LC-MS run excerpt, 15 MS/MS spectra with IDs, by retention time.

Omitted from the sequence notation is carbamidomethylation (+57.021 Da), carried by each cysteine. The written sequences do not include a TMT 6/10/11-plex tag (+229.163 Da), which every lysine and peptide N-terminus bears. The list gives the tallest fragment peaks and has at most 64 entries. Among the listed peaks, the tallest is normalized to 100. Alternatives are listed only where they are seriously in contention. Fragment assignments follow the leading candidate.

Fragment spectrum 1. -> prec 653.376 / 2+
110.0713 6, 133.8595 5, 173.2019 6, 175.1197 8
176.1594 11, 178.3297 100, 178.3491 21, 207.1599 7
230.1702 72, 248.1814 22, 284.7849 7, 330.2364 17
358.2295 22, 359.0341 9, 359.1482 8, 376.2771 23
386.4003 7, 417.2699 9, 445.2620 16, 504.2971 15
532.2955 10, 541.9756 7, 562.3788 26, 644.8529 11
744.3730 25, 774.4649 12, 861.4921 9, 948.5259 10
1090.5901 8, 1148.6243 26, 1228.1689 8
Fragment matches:
| m/z | ion |
|---|---|
| 230.1702 | whole tag |
| 330.2364 | a(1) |
| 358.2295 | b(1) |
| 376.2771 | y(1) |
| 417.2699 | a(2) |
| 445.2620 | b(2) |
| 504.2971 | a(3) |
| 532.2955 | b(3) |
| 562.3788 | y(3) |
| 744.3730 | b(5) |
| 774.4649 | y(5) |
| 861.4921 | y(6) |
| 948.5259 | y(7) |
Peptide: QSSPDSVK, probability 0.99
Share of listed intensity explained: 49%
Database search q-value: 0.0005
Protein's organism: Homo sapiens

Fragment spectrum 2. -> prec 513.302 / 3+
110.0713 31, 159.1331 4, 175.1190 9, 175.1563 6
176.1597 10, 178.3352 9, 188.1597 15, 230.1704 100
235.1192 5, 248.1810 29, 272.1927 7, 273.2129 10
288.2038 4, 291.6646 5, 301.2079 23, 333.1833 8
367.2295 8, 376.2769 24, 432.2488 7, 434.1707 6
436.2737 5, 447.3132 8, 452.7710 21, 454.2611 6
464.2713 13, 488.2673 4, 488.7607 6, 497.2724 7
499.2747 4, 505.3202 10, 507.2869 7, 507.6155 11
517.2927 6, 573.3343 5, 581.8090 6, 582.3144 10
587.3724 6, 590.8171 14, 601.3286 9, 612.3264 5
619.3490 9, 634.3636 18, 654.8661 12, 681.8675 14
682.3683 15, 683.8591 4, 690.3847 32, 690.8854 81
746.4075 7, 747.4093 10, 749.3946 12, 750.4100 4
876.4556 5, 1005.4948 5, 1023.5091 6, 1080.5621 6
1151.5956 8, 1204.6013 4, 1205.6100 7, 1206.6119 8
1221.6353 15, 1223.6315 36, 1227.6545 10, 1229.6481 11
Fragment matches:
| m/z | ion |
|---|---|
| 230.1704 | whole tag |
| 273.2129 | a(1) |
| 301.2079 | b(1) |
| 376.2769 | y(1) |
| 432.2488 | b(2) |
| 452.7710 | b(4)++ |
| 505.3202 | y(2) |
| 517.2927 | b(5)++ |
| 581.8090 | b(6)++ |
| 619.3490 | y(6)++ |
| 634.3636 | y(3) |
| 749.3946 | y(4) |
Peptide: AMKDEEK, probability 0.99
Share of listed intensity explained: 30%
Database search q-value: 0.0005

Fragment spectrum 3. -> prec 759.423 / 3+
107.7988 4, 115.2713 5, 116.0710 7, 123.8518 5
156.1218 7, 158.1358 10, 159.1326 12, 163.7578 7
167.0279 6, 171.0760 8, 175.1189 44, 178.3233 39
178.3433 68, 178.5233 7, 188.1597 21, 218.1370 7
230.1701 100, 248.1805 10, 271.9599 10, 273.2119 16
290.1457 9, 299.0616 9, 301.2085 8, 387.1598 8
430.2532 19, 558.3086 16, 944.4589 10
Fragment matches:
| m/z | ion |
|---|---|
| 175.1189 | y(1) |
| 230.1701 | whole tag |
| 273.2119 | a(1) |
| 290.1457 | y(2) |
| 301.2085 | b(1) |
| 430.2532 | b(2) |
| 558.3086 | b(3) |
| 944.4589 | b(7) |
Peptide: AEQAEADKKQAEDR, probability 0.90
Share of listed intensity explained: 47%
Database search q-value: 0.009
Protein's organism: Homo sapiens

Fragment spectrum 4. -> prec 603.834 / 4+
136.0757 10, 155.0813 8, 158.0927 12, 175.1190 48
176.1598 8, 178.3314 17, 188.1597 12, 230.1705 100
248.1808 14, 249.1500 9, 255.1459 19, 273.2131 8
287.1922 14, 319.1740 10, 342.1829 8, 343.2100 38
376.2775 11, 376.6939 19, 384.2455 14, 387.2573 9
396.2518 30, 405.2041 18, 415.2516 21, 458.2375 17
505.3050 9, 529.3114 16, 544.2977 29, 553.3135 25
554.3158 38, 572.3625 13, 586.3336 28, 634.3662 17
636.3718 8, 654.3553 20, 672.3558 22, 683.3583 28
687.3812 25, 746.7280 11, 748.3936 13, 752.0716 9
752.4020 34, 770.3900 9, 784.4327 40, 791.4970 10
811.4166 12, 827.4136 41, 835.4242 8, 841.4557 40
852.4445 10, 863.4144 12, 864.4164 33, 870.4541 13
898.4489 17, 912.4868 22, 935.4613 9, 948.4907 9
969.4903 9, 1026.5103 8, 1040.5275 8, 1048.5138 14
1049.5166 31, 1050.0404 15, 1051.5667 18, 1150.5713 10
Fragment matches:
| m/z | ion |
|---|---|
| 136.0757 | immonium Y |
| 158.0927 | y(1)-NH3 |
| 175.1190 | y(1) |
| 230.1705 | whole tag |
| 387.2573 | a(2) |
| 396.2518 | y(5)++ |
| 415.2516 | b(2) |
| 544.2977 | b(3) |
| 553.3135 | y(8)++ |
| 654.3553 | b(7)++ |
| 672.3558 | b(4) |
| 791.4970 | y(5) |
| 811.4166 | b(10)++ |
| 835.4242 | b(5) |
Peptide: NAEQYKDQADKASTR, probability 0.99
Share of listed intensity explained: 29%
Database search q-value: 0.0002
Protein's organism: Homo sapiens

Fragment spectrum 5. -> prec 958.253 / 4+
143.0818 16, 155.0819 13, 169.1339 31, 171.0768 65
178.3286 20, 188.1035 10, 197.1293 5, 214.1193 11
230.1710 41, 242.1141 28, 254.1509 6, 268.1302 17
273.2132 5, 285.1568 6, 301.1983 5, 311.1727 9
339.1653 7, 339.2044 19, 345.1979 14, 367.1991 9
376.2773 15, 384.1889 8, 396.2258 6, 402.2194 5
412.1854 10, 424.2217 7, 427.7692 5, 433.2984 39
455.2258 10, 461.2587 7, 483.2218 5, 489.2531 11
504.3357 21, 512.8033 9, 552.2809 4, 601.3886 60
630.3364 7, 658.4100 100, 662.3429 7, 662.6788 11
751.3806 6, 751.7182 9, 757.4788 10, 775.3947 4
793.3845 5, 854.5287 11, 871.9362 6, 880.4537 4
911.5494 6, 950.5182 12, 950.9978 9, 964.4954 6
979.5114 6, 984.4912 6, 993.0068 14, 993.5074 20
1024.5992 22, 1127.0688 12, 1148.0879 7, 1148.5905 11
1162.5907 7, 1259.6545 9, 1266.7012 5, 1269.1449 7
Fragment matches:
| m/z | ion |
|---|---|
| 230.1710 | whole tag |
| 242.1141 | internal GSP |
| 254.1509 | internal GPV |
| 301.1983 | y(4)++ |
| 311.1727 | internal GPVG |
| 345.1979 | b(1) |
| 376.2773 | y(1) |
| 402.2194 | b(2) |
| 427.7692 | y(7)++ |
| 433.2984 | y(2) |
| 461.2587 | a(3) |
| 489.2531 | b(3) |
| 504.3357 | y(3) |
| 601.3886 | y(4) |
| 658.4100 | y(5) |
| 757.4788 | y(6) |
| 854.5287 | y(7) |
| 911.5494 | y(8) |
Peptide: DGSPGGKGDRGENGSPGAPGAPGHPGPPGPVGPAGK, probability 0.90
Share of listed intensity explained: 44%
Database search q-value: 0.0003
Protein's organism: Homo sapiens

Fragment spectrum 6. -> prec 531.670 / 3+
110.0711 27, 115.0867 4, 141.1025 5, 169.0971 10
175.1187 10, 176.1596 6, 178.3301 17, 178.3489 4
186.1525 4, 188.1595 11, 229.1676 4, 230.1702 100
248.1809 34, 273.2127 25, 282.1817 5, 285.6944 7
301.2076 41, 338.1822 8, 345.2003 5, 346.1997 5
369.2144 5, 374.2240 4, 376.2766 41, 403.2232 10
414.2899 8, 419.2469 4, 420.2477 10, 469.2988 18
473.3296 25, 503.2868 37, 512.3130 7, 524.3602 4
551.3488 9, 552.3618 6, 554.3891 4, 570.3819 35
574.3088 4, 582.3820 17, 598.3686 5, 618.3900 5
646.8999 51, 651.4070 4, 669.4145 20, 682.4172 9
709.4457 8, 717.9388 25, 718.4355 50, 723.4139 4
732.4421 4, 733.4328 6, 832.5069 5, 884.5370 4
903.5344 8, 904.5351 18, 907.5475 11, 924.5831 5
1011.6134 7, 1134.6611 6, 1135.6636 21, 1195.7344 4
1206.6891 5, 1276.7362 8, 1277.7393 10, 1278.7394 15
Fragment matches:
| m/z | ion |
|---|---|
| 230.1702 | whole tag |
| 273.2127 | a(1) |
| 282.1817 | internal PAL |
| 285.6944 | y(3)++ |
| 301.2076 | b(1) |
| 369.2144 | internal PALS |
| 376.2766 | y(1) |
| 469.2988 | b(3) |
| 473.3296 | y(2) |
| 512.3130 | b(8)++ |
| 554.3891 | a(4) |
| 570.3819 | y(3) |
| 582.3820 | b(4) |
| 598.3686 | y(9)++ |
| 646.8999 | y(10)++ |
| 651.4070 | b(5)-H2O |
| 669.4145 | b(5) |
| 924.5831 | y(6) |
| 1011.6134 | y(7) |
| 1195.7344 | y(9) |
Peptide: APALSPTRPPK, probability 0.99
Share of listed intensity explained: 47%
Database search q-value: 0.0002

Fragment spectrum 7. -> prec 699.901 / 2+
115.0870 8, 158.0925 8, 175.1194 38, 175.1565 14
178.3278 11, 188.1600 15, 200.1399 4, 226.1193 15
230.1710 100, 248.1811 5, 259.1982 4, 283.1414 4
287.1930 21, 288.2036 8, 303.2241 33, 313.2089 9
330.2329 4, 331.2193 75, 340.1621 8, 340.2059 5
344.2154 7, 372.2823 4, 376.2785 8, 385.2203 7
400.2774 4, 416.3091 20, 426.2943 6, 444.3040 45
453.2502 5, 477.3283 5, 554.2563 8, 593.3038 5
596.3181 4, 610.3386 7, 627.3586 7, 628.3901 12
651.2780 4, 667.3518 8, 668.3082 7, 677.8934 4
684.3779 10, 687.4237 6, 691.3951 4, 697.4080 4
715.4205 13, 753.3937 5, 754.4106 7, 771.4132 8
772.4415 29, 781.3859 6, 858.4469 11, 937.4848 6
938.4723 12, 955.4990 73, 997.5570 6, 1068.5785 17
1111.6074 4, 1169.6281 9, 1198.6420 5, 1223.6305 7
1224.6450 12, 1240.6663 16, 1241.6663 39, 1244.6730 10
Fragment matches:
| m/z | ion |
|---|---|
| 158.0925 | y(1)-NH3 |
| 175.1194 | y(1) |
| 226.1193 | internal PQ |
| 230.1710 | whole tag |
| 283.1414 | internal GPQ |
| 288.2036 | y(2) |
| 303.2241 | a(1) |
| 331.2193 | b(1) |
| 340.1621 | internal PQN |
| 385.2203 | y(3)-NH3 |
| 416.3091 | a(2) |
| 426.2943 | b(2)-H2O |
| 444.3040 | b(2) |
| 453.2502 | internal PQNL |
| 554.2563 | internal PSSGPQ |
| 610.3386 | y(5)-NH3 |
| 627.3586 | y(5) |
| 628.3901 | b(4) |
| 667.3518 | y(6)-NH3 |
| 684.3779 | y(6) |
| 687.4237 | a(5) |
| 691.3951 | precursor-NH3++ |
| 697.4080 | b(5)-H2O |
| 715.4205 | b(5) |
| 771.4132 | y(7) |
| 772.4415 | b(6) |
| 858.4469 | y(8) |
| 937.4848 | y(9)-H2O |
| 938.4723 | y(9)-NH3 |
| 955.4990 | y(9) |
| 997.5570 | b(8) |
| 1068.5785 | y(10) |
| 1111.6074 | b(9) |
Peptide: TLPSSGPQNLR, probability 0.99
Share of listed intensity explained: 70%
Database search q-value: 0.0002
Protein's organism: Homo sapiens

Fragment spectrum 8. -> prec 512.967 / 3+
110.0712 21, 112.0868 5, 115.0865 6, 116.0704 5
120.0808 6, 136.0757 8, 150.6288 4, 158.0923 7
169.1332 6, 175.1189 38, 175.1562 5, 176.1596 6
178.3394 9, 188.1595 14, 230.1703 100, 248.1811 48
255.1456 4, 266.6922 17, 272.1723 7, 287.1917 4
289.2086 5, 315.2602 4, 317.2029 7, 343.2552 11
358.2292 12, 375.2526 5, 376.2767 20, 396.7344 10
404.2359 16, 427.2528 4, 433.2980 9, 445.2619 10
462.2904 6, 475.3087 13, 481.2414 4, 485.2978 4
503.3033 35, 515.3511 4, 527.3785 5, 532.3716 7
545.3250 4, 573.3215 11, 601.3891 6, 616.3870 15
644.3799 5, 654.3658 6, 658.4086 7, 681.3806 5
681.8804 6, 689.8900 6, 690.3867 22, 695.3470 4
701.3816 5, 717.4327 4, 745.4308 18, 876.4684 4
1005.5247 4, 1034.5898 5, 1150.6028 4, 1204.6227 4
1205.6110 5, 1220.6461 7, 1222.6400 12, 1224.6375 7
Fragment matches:
| m/z | ion |
|---|---|
| 112.0868 | immonium R-NH3 |
| 158.0923 | y(1)-NH3 |
| 175.1189 | y(1) |
| 230.1703 | whole tag |
| 266.6922 | y(2)++ |
| 289.2086 | a(1) |
| 317.2029 | b(1) |
| 396.7344 | y(4)++ |
| 404.2359 | b(2) |
| 475.3087 | a(3) |
| 485.2978 | b(3)-H2O |
| 503.3033 | b(3) |
| 515.3511 | y(2)-NH3 |
| 616.3870 | b(4) |
| 717.4327 | a(5) |
| 745.4308 | b(5) |
| 876.4684 | b(6) |
| 1034.5898 | y(6) |
Peptide: SSVLEMEKR, probability 0.99
Share of listed intensity explained: 44%
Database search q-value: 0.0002
Protein's organism: Homo sapiens

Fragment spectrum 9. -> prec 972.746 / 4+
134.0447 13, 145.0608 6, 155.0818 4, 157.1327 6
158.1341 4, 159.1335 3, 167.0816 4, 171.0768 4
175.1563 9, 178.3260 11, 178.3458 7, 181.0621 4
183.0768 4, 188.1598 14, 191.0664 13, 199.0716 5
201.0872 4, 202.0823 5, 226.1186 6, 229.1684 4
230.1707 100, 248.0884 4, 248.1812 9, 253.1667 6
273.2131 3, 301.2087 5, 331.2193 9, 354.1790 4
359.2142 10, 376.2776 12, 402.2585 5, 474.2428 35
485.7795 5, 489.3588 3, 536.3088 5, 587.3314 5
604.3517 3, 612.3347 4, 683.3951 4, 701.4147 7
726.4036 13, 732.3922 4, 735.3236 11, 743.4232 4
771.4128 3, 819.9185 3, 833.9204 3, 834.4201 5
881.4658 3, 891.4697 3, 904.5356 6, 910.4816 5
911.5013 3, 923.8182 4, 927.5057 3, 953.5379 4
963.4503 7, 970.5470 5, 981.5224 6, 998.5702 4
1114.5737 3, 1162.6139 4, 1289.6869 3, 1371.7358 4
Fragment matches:
| m/z | ion |
|---|---|
| 134.0447 | y(1) |
| 191.0664 | y(2) |
| 202.0823 | internal SGG |
| 230.1707 | whole tag |
| 248.0884 | y(3) |
| 331.2193 | a(1) |
| 354.1790 | internal PQQ |
| 359.2142 | b(1) |
| 474.2428 | b(2) |
| 587.3314 | b(3) |
| 612.3347 | b(9)++ |
| 726.4036 | b(4)-NH3 |
| 743.4232 | b(4) |
| 833.9204 | b(13)++ |
| 834.4201 | b(13)++ 13C |
| 910.4816 | b(6)-NH3 |
| 927.5057 | b(6) |
| 981.5224 | b(7)-NH3 |
Peptide: EDLRPSAPQQEGEASKEKEEVAEEAQSGGD, probability 0.90
Share of listed intensity explained: 50%
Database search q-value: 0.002
Protein's organism: Homo sapiens

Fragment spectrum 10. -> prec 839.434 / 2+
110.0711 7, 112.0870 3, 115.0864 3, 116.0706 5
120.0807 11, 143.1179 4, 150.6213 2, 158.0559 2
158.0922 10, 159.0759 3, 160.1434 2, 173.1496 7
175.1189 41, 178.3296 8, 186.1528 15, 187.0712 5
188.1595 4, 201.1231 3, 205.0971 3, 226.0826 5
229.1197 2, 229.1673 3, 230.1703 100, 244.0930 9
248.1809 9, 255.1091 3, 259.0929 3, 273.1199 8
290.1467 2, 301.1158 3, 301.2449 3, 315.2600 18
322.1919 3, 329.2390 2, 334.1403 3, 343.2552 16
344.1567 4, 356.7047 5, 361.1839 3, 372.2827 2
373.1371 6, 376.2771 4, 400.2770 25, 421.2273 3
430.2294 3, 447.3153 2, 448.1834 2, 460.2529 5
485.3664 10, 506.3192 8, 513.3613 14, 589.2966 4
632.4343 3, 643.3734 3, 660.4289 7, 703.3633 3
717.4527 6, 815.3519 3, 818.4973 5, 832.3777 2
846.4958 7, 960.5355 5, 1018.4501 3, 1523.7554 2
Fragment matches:
| m/z | ion |
|---|---|
| 112.0870 | immonium R-NH3 |
| 120.0807 | immonium F |
| 158.0922 | y(1)-NH3 |
| 159.0759 | internal GE-CO |
| 175.1189 | y(1) |
| 187.0712 | internal GE |
| 201.1231 | internal EV-CO |
| 205.0971 | internal FG |
| 226.0826 | internal EN-H2O |
| 229.1197 | internal EV |
| 230.1703 | whole tag |
| 244.0930 | internal EN |
| 259.0929 | internal EE |
| 273.1199 | y(2)-NH3 |
| 290.1467 | y(2) |
| 301.1158 | internal GEN |
| 315.2600 | a(1) |
| 334.1403 | internal FGE |
| 343.2552 | b(1) |
| 344.1567 | y(3)-NH3 |
| 361.1839 | y(3) |
| 372.2827 | a(2) |
| 373.1371 | internal ENE |
| 400.2770 | b(2) |
| 448.1834 | internal FGEN |
| 460.2529 | y(4) |
| 485.3664 | a(3) |
| 513.3613 | b(3) |
| 589.2966 | y(5) |
| 632.4343 | a(4) |
| 660.4289 | b(4) |
| 717.4527 | b(5) |
| 815.3519 | y(7)-NH3 |
| 818.4973 | a(6) |
| 832.3777 | y(7) |
| 846.4958 | b(6) |
| 960.5355 | b(7) |
| 1018.4501 | y(9) |
Peptide: IGIFGENEEVADR, probability 0.99
Share of listed intensity explained: 76%
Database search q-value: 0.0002
Protein's organism: Homo sapiens

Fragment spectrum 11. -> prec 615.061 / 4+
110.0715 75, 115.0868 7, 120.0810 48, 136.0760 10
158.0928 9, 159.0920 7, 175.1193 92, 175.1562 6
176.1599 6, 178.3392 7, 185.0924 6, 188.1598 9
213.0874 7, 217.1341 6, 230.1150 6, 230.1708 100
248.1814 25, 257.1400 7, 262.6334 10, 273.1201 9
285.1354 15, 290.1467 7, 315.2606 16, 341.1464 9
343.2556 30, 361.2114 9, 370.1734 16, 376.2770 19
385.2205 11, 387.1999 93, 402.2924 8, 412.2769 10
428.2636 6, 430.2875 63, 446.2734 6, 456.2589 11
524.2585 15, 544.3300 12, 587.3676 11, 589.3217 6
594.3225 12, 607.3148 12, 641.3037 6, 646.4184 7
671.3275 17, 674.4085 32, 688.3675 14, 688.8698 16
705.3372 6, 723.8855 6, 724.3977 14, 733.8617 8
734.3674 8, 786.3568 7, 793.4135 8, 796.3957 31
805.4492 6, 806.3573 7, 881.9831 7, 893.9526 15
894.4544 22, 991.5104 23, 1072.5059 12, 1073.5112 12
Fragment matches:
| m/z | ion |
|---|---|
| 110.0715 | immonium H |
| 120.0810 | immonium F |
| 158.0928 | y(1)-NH3 |
| 175.1193 | y(1) |
| 185.0924 | internal SP |
| 213.0874 | internal PD |
| 230.1708 | whole tag |
| 257.1400 | internal FH-CO |
| 262.6334 | y(4)++ |
| 273.1201 | y(2)-NH3 |
| 285.1354 | internal FH |
| 290.1467 | y(2) |
| 315.2606 | a(1) |
| 341.1464 | internal PQD |
| 343.2556 | b(1) |
| 370.1734 | y(3)-NH3 |
| 385.2205 | internal DIR |
| 387.1999 | y(3) |
| 402.2924 | a(2) |
| 412.2769 | b(2)-H2O |
| 430.2875 | b(2) |
| 456.2589 | internal ADIR |
| 524.2585 | y(4) |
| 646.4184 | a(4) |
| 671.3275 | y(5) |
| 674.4085 | b(4) |
| 688.3675 | b(10)++ |
| 688.8698 | b(10)++ 13C |
| 723.8855 | b(11)++ |
| 733.8617 | y(12)++ |
| 734.3674 | y(12)++ 13C |
| 786.3568 | y(6) |
| 805.4492 | b(5) |
| 893.9526 | b(14)++ |
| 894.4544 | b(14)++ 13C |
| 991.5104 | b(7) |
Peptide: LSPFMADIRDAPQDFHPDR, probability 0.99
Share of listed intensity explained: 75%
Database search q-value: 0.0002
Protein's organism: Homo sapiens

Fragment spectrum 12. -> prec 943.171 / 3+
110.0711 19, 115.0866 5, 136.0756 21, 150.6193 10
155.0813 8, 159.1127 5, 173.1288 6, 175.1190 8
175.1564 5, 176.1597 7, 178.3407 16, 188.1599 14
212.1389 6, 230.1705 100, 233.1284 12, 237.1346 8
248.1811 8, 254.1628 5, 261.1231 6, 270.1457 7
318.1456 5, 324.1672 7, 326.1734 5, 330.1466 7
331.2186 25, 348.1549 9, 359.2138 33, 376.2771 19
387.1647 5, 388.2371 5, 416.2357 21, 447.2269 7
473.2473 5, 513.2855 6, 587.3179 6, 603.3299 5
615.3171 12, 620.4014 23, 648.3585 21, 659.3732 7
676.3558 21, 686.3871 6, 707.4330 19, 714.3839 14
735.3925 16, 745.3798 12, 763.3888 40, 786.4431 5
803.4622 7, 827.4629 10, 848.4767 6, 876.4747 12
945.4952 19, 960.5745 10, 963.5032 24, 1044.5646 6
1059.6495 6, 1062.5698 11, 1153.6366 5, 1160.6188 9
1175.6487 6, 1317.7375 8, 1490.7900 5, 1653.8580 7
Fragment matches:
| m/z | ion |
|---|---|
| 136.0756 | immonium Y |
| 155.0813 | internal GP |
| 230.1705 | whole tag |
| 233.1284 | internal PY-CO |
| 254.1628 | internal PR |
| 261.1231 | internal PY |
| 318.1456 | internal GPY |
| 326.1734 | internal EVP |
| 330.1466 | internal PYS-H2O |
| 331.2186 | a(1) |
| 348.1549 | internal PYS |
| 359.2138 | b(1) |
| 376.2771 | y(1) |
| 388.2371 | a(2) |
| 416.2357 | b(2) |
| 513.2855 | b(3) |
| 620.4014 | y(3) |
| 648.3585 | a(4) |
| 659.3732 | y(9)++ |
| 676.3558 | b(4) |
| 707.4330 | y(4) |
| 735.3925 | a(5) |
| 745.3798 | b(5)-H2O |
| 763.3888 | b(5) |
| 848.4767 | a(6) |
| 876.4747 | b(6) |
| 945.4952 | b(7)-H2O |
| 960.5745 | y(6) |
| 963.5032 | b(7) |
| 1044.5646 | b(8)-H2O |
| 1059.6495 | y(7) |
| 1062.5698 | b(8) |
| 1175.6487 | b(9) |
| 1317.7375 | y(9) |
Peptide: EGPYSISVLYGDEEVPRSPFK, probability 0.99
Share of listed intensity explained: 70%
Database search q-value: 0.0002
Protein's organism: Homo sapiens

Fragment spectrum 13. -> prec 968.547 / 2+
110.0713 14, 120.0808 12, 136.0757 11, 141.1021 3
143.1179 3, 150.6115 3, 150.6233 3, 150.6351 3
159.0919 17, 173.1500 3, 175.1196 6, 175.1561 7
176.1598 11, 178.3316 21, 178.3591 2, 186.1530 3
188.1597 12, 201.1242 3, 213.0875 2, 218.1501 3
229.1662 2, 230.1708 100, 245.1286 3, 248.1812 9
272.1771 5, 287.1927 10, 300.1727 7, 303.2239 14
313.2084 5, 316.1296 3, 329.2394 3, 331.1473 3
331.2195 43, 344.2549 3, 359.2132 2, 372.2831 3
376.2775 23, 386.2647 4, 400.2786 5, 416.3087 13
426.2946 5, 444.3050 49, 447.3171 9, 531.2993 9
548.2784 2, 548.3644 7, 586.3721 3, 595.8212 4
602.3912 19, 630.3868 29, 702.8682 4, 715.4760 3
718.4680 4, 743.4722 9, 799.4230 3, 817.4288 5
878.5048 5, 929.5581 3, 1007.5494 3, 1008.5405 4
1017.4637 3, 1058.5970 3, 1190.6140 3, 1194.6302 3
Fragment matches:
| m/z | ion |
|---|---|
| 159.0919 | immonium W |
| 230.1708 | whole tag |
| 272.1771 | internal LW-CO |
| 300.1727 | internal LW |
| 303.2239 | a(1) |
| 316.1296 | internal WE |
| 331.1473 | internal CGI |
| 331.2195 | b(1) |
| 376.2775 | y(1) |
| 416.3087 | a(2) |
| 426.2946 | b(2)-H2O |
| 444.3050 | b(2) |
| 447.3171 | y(2) |
| 548.3644 | y(3) |
| 602.3912 | a(3) |
| 630.3868 | b(3) |
| 715.4760 | a(4) |
| 718.4680 | y(5) |
| 743.4722 | b(4) |
| 878.5048 | y(6) |
| 929.5581 | b(5) |
| 1007.5494 | y(7) |
| 1058.5970 | b(6) |
Peptide: TLWIWECGITAK, probability 0.99
Share of listed intensity explained: 63%
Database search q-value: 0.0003
Protein's organism: Homo sapiens

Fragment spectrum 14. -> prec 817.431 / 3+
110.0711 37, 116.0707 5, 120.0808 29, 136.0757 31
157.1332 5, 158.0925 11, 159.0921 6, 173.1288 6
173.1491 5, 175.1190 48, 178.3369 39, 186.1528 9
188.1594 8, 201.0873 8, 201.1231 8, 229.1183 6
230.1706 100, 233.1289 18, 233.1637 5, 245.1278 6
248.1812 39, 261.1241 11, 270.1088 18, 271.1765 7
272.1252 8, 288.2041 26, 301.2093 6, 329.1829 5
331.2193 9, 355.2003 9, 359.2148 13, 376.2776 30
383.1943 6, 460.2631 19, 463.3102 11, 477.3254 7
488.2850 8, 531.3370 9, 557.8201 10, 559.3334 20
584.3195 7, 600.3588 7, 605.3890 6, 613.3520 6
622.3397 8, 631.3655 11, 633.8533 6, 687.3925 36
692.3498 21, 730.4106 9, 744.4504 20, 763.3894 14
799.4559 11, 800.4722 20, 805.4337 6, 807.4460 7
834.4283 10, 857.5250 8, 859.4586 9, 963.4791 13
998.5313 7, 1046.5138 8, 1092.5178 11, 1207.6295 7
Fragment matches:
| m/z | ion |
|---|---|
| 136.0757 | immonium Y |
| 158.0925 | y(1)-NH3 |
| 175.1190 | y(1) |
| 230.1706 | whole tag |
| 271.1765 | y(2)-NH3 |
| 288.2041 | y(2) |
| 329.1829 | internal TVQ |
| 331.2193 | a(1) |
| 359.2148 | b(1) |
| 460.2631 | b(2) |
| 488.2850 | y(4) |
| 531.3370 | a(3) |
| 557.8201 | y(9)++ |
| 559.3334 | b(3) |
| 622.3397 | y(10)++ |
| 687.3925 | b(4) |
| 730.4106 | y(6) |
| 800.4722 | b(5) |
| 859.4586 | y(7) |
| 998.5313 | y(8)-NH3 |
| 1046.5138 | b(15)++ |
Peptide: ETVQLYEDEVRELEEALR, probability 0.99
Share of listed intensity explained: 45%
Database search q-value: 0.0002
Protein's organism: Homo sapiens
Likely co-fragmented peptide: QATTIIADNIIFLSDQTK (3+, m/z 817.47): y(1) 376.2776, y(2) 477.3254, y(3) 605.3890, b(4) 631.3655, b(5) 744.4504, y(5) 807.4460

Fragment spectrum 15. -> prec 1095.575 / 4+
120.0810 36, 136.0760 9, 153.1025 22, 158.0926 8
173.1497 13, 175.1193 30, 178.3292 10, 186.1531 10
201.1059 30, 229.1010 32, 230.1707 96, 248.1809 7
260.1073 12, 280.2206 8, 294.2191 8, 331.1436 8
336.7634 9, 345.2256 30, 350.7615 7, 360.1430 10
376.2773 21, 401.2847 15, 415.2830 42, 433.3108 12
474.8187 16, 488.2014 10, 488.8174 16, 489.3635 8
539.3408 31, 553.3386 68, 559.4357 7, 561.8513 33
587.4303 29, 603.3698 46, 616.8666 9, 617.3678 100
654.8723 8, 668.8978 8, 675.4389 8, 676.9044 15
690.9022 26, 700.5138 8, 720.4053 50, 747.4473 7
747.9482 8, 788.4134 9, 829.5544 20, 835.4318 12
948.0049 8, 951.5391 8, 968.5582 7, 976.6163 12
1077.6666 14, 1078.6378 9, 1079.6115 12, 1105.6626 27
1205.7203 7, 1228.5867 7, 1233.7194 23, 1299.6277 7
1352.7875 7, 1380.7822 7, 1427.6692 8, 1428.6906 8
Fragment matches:
| m/z | ion |
|---|---|
| 120.0810 | immonium F |
| 136.0760 | immonium Y |
| 158.0926 | y(1)-NH3 |
| 175.1193 | y(1) |
| 201.1059 | internal PM-CO |
| 229.1010 | internal PM |
| 230.1707 | whole tag |
| 260.1073 | internal MQ |
| 294.2191 | b(1)++ |
| 331.1436 | internal MQA |
| 345.2256 | y(3) |
| 350.7615 | b(2)++ |
| 360.1430 | internal PMM |
| 415.2830 | b(3)++ |
| 488.2014 | internal PMMQ |
| 488.8174 | b(4)++ |
| 553.3386 | b(5)++ |
| 559.4357 | a(1) |
| 587.4303 | b(1) |
| 617.3678 | b(6)++ |
| 690.9022 | b(7)++ |
| 700.5138 | b(2) |
| 720.4053 | y(6) |
| 747.4473 | b(8)++ |
| 747.9482 | b(8)++ 13C |
| 829.5544 | b(3) |
| 835.4318 | y(7) |
| 976.6163 | b(4) |
| 1077.6666 | a(5) |
| 1105.6626 | b(5) |
| 1228.5867 | y(10) |
| 1233.7194 | b(6) |
| 1299.6277 | y(11) |
| 1380.7822 | b(7) |
| 1427.6692 | y(12) |
Peptide: KIEFEQFLPMMQAISNNKDQATYEDFVEGLR, probability 0.99
Share of listed intensity explained: 68%
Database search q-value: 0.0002
Protein's organism: Homo sapiens

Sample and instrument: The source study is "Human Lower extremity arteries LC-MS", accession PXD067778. The sample under study is from Homo sapiens. The study screens proteins in lower extremity arteries from patients with type 2 diabetes and from non-diabetic controls to find therapeutic targets for diabetic vascular complications. Three diabetic and three control artery samples, obtained at amputation, were labelled with a 6-plex TMT and measured together in repeated injections. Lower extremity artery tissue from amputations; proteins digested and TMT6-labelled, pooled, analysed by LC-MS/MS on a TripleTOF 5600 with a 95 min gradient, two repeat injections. Sample details: material: lower extremity artery. The peptides result from digestion with trypsin. Data were collected with HCD fragmentation on TripleTOF 5600.